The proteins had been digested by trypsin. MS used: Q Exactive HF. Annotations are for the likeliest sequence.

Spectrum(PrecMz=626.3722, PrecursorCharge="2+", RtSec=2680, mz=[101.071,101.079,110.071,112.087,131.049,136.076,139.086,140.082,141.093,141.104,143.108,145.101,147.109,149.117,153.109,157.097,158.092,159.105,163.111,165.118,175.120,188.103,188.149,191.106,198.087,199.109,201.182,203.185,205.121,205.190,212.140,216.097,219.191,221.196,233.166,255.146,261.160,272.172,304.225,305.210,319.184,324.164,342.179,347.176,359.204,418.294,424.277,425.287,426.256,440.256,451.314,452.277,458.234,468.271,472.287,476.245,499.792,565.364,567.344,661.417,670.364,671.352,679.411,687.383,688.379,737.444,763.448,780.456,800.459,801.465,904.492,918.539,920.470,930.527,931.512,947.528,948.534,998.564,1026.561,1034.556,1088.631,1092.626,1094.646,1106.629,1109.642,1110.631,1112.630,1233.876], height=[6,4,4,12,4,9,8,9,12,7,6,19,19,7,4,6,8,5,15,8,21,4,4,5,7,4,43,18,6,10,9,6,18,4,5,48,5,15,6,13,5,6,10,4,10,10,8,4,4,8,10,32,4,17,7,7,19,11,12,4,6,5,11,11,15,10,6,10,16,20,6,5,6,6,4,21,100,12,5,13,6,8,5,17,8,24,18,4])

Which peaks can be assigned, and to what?
  112.087 imm R-NH3
  158.092 y1-NH3
  175.120 y1
  255.146 y2-NH3
  272.172 y2
  305.210 cleaved tag
  342.179 y3-NH3
  359.204 y3
  452.277 b1
  472.287 y4
  565.364 b2
  670.364 y6-NH3
  679.411 b3
  687.383 y6
  780.456 b4
  800.459 y7

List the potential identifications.
[iTRAQ8plex]-FLNTLSPR
Reliability: confident

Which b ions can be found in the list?
b1, b2, b3 and b4.

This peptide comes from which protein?
Insulin-like growth factor-binding protein 3 (IGFBP3, A0A452FXE6), residues 228 to 235 (other genes whose proteins hold it: 2).

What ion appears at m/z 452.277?
The ion observed at m/z 452.277 is b1. It represents the first residue (F), charge 1+.

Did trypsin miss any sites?
No.